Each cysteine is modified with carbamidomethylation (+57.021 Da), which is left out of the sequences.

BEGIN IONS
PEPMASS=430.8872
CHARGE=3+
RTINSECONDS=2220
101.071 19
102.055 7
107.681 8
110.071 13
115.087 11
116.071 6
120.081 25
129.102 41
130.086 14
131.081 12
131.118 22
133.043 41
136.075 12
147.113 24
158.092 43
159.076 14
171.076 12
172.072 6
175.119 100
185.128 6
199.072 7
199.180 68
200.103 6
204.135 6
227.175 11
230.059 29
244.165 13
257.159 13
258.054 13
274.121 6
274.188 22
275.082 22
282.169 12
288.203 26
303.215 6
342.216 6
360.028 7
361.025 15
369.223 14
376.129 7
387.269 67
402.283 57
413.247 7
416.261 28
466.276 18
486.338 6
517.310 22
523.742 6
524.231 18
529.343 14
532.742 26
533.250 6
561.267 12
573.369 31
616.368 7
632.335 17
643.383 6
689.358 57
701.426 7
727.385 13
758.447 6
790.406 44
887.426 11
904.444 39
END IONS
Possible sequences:
#1 LLCNTGDDVRK, very high
Formula: C52H91N17O19S | Share of listed intensity explained: 40% | Bond coverage: 9 of 10 | Measured neutral mass: 1289.640 Da | Residues the ladder does not order: none
Peaks accounted for:
- y1-H2O, 129.10
- y1-NH3, 130.09
- immonium C(cam), 133.04
- y1, 147.11
- a2, 199.18
- b2, 227.18
- y2, 303.22
- CNT internal, 376.13
- y3, 402.28
- y4, 517.31
- y9-H2O 2+, 523.74
- y9-NH3 2+, 524.23
- y9 2+, 532.74
- y5, 632.34
- y6, 689.36
- y7, 790.41
- y8-NH3, 887.43
- y8, 904.44

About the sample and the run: Enzyme: trypsin. Acquisition instrument: Q Exactive.